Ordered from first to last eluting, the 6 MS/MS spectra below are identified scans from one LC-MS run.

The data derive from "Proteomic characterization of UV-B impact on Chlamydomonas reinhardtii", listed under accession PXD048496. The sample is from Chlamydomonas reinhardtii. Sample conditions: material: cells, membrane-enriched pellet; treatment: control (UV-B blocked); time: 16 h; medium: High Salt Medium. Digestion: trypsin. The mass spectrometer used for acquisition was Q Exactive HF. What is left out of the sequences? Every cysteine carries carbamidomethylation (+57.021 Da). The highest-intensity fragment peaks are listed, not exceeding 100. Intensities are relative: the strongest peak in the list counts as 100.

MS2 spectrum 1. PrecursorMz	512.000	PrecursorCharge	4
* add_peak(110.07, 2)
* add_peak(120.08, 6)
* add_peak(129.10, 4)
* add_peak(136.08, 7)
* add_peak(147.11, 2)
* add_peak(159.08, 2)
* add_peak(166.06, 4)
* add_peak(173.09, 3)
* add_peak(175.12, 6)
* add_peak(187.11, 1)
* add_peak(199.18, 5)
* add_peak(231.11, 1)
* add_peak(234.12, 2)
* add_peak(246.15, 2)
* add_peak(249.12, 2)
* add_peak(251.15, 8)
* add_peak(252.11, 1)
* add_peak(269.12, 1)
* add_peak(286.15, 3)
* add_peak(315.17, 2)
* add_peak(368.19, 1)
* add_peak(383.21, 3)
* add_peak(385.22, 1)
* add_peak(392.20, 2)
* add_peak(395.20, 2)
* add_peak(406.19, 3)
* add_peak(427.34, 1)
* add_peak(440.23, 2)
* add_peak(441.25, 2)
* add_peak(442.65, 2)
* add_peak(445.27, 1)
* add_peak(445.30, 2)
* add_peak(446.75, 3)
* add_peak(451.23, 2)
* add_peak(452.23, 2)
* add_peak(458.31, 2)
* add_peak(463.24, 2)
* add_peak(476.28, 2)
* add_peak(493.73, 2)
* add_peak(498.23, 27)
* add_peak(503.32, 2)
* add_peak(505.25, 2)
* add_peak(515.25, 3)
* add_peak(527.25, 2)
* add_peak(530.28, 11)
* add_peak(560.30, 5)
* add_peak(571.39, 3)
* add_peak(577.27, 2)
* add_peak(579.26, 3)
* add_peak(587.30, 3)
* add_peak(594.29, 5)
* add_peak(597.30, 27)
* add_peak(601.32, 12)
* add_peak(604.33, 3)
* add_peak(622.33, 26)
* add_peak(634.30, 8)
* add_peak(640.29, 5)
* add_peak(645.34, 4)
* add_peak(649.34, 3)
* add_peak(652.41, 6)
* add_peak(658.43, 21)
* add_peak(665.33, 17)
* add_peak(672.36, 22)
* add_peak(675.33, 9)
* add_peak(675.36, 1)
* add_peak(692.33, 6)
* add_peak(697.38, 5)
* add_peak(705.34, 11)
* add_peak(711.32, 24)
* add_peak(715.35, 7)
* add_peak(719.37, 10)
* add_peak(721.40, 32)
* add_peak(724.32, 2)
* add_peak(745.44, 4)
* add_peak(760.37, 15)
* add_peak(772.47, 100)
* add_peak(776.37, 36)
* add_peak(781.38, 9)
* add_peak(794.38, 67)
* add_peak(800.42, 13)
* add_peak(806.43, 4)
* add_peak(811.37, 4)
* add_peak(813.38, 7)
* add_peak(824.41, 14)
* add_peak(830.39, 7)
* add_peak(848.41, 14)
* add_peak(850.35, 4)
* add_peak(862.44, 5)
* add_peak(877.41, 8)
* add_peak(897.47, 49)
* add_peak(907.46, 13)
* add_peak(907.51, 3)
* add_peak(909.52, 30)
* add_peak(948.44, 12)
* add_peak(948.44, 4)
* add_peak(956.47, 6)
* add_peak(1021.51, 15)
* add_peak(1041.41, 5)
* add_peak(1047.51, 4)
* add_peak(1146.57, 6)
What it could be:
* ERPDVYSTAEPQAAFHAR (99%)
Mods: none | Backbone bonds with an ion: 13 of 17 | Measured neutral mass: 2043.971 Da
Annotated peaks: y_1+ at 175.12 | y_2+ at 246.15 | y_3+ at 383.21 | y_4+ at 530.28 | y_5+ at 601.32 | y_6+ at 672.36 | y_7+ at 800.42 | y_8+ at 897.47 | b_2+ at 286.15 | b_4+ at 498.23 | b_5+ at 597.30 | b_6+ at 760.37 | b_8+ at 948.44 | y_7-NH3++ at 392.20 | y_9-NH3++ at 505.25 | b_2-NH3+ at 269.12 | int. PQAA at 368.19 | imm H at 110.07 | imm F at 120.08 | imm Y at 136.08
Probable second peptide in the scan: IIEASGFQR [z=2] - y_5+ at 594.29 | y_6+ at 665.33 | y_7+ at 794.38 | y_8+ at 907.46

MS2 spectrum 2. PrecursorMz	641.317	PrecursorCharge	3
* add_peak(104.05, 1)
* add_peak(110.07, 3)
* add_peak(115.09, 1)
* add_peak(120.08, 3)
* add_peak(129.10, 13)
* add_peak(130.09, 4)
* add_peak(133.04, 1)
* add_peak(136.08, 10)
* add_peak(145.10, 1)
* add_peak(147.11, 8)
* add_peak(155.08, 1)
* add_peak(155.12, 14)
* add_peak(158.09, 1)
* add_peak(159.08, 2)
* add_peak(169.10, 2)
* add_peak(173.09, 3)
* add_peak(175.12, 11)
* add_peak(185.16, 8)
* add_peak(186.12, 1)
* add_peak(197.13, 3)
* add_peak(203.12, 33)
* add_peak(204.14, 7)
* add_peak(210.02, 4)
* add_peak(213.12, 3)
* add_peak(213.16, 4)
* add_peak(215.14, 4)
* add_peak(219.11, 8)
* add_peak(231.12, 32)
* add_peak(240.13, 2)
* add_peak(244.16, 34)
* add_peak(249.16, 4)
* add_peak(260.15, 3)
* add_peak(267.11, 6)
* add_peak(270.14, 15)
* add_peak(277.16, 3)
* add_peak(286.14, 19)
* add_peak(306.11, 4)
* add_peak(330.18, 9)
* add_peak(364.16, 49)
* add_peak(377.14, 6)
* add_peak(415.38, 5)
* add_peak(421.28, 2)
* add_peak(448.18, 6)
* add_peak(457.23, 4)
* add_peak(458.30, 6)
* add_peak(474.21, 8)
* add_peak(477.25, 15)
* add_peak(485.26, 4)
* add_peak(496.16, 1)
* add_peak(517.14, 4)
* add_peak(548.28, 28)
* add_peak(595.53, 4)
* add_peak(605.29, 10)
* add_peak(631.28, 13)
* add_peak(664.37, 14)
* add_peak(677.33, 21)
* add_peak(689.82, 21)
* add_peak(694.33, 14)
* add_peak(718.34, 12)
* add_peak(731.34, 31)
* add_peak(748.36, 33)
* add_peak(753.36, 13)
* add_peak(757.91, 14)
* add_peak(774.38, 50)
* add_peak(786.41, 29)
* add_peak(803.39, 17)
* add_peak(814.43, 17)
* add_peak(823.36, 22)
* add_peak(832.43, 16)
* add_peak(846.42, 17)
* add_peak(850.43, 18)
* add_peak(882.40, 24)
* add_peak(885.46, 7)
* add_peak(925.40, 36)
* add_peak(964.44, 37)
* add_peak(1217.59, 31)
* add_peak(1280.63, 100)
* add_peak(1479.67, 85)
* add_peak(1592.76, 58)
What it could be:
* VMVITGDNKDTAEAICGK (99%)
Mods: only the fixed ones | Backbone bonds with an ion: 12 of 17 | Measured neutral mass: 1920.929 Da
Annotated peaks: y_1+ at 147.11 | y_2+ at 204.14 | y_3+ at 364.16 | y_4+ at 477.25 | y_5+ at 548.28 | y_6+ at 677.33 | y_7+ at 748.36 | y_9+ at 964.44 | y_13++ at 689.82 | y_14+ at 1479.67 | y_15+ at 1592.76 | y_16++ at 846.42 | b_2+ at 231.12 | b_3+ at 330.18 | y_1-H2O+ at 129.10 | y_1-NH3+ at 130.09 | y_2-H2O+ at 186.12 | y_7-NH3+ at 731.34 | y_9-NH3++ at 474.21 | a_2+ at 203.12 | int. TA-CO at 145.10 | int. TA-H2O at 155.08 | int. TG at 159.08 | int. TA at 173.09 | int. VI-CO at 185.16 | int. IT-H2O at 197.13 | int. VI at 213.16 | int. IT at 215.14 | imm M at 104.05 | imm C(cam) at 133.04

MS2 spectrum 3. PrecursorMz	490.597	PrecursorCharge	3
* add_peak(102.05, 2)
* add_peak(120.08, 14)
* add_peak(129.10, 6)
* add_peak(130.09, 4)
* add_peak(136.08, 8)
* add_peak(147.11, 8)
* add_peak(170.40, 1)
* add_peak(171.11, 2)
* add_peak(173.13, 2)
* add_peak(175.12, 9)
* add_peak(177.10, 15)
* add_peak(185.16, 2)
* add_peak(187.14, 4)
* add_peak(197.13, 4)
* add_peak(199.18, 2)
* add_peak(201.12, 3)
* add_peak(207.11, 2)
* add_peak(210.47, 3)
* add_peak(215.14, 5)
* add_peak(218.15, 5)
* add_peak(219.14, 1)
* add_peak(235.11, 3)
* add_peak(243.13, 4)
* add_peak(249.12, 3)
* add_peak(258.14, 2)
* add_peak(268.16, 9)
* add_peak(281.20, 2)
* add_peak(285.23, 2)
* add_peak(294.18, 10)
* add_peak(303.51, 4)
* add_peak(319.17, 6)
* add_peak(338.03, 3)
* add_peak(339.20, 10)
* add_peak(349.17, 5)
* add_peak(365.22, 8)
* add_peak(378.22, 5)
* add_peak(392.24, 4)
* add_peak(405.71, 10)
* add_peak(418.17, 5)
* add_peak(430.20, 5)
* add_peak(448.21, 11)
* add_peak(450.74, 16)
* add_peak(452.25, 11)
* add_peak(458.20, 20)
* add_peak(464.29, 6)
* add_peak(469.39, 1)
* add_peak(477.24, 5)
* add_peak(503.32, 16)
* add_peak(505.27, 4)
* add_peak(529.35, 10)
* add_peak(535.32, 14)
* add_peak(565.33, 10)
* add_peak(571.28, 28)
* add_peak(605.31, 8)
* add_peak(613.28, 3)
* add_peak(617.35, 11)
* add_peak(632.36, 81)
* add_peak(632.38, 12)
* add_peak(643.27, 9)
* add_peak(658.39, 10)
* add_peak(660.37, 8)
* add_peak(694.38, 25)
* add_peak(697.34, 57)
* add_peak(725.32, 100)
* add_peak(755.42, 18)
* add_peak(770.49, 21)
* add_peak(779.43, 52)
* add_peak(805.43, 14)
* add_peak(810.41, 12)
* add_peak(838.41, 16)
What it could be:
* YFREELPAVAFK (99%)
Mods: none | Backbone bonds with an ion: 7 of 11 | Measured neutral mass: 1468.769 Da
Annotated peaks: y_1+ at 147.11 | y_2+ at 294.18 | y_3+ at 365.22 | y_4+ at 464.29 | y_5+ at 535.32 | y_5++ at 268.16 | y_6+ at 632.38 | b_5+ at 725.32 | b_6+ at 838.41 | y_1-H2O+ at 129.10 | y_1-NH3+ at 130.09 | a_6+ at 810.41 | int. PAVA at 339.20 | imm E at 102.05 | imm F at 120.08 | imm Y at 136.08

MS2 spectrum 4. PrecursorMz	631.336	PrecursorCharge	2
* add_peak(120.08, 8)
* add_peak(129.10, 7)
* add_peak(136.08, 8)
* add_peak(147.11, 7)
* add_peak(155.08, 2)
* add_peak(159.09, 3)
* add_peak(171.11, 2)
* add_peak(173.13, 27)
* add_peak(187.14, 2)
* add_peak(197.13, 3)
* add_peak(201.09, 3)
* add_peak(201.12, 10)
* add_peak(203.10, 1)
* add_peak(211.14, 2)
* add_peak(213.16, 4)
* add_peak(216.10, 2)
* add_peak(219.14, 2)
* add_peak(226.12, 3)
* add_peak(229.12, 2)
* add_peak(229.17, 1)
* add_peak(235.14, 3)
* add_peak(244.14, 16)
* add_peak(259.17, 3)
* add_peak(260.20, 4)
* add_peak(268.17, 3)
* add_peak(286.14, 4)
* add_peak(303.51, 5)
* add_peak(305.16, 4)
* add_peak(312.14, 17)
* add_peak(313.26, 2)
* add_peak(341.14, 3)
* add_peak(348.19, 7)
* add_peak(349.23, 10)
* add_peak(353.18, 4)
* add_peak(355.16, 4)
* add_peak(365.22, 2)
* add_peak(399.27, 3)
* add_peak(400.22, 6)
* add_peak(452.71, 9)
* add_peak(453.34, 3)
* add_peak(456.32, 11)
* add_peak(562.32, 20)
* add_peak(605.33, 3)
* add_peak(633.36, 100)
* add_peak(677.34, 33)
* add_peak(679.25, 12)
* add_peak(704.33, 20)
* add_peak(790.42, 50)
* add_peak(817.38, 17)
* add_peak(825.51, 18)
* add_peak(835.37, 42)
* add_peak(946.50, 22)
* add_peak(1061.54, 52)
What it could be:
* SLDGVLDTLNSK (99%)
Mods: none | Backbone bonds with an ion: 7 of 11 | Measured neutral mass: 1260.657 Da
Annotated peaks: y_1+ at 147.11 | y_3+ at 348.19 | y_5+ at 562.32 | y_6+ at 677.34 | y_7+ at 790.42 | y_9+ at 946.50 | y_10+ at 1061.54 | b_2+ at 201.12 | y_1-H2O+ at 129.10 | b_4-H2O+ at 355.16 | a_2+ at 173.13 | int. LDG at 286.14

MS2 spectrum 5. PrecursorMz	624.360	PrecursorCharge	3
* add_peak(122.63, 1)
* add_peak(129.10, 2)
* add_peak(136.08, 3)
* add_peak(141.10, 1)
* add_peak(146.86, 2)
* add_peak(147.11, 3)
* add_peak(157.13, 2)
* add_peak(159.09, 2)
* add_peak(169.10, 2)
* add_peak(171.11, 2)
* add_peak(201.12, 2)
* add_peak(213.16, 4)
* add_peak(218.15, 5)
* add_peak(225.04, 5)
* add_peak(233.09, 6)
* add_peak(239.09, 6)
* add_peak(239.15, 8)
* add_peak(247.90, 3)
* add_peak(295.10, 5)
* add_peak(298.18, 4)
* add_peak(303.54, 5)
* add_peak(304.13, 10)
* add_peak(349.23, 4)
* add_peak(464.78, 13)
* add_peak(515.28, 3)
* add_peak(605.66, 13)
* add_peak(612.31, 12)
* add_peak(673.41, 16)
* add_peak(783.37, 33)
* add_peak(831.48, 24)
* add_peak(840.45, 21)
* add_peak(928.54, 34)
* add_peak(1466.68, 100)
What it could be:
* VLVGLGEGFAPSAATAVLAK (90%)
Mods: none | Backbone bonds with an ion: 4 of 19 | Measured neutral mass: 1870.058 Da
Annotated peaks: y_1+ at 147.11 | y_2+ at 218.15 | y_10+ at 928.54 | y_10++ at 464.78 | b_2+ at 213.16 | y_1-H2O+ at 129.10 | y_2-NH3+ at 201.12

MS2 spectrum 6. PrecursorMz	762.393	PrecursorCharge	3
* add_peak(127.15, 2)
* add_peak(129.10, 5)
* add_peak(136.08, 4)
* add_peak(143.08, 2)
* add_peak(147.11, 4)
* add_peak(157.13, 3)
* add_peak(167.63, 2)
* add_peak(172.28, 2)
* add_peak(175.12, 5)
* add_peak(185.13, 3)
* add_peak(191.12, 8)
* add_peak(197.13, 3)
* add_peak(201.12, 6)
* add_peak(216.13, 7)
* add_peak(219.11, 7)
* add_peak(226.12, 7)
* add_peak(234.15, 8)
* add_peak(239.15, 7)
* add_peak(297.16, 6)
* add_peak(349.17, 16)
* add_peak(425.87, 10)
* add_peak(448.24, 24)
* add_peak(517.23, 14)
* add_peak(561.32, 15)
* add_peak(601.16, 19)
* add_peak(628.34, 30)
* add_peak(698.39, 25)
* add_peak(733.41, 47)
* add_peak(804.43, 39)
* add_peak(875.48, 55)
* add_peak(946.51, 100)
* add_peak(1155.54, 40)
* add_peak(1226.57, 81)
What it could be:
* AFSKFENTTEALAAATALVDSK (99%)
Mods: none | Backbone bonds with an ion: 12 of 21 | Measured neutral mass: 2284.157 Da
Annotated peaks: y_1+ at 147.11 | y_2+ at 234.15 | y_3+ at 349.17 | y_4+ at 448.24 | y_5+ at 561.32 | y_7+ at 733.41 | y_8+ at 804.43 | y_9+ at 875.48 | y_10+ at 946.51 | b_2+ at 219.11 | b_10+ at 1155.54 | b_11+ at 1226.57 | y_1-H2O+ at 129.10 | y_2-H2O+ at 216.13 | a_2+ at 191.12 | int. AA at 143.08 | int. AL-CO at 157.13 | int. AL at 185.13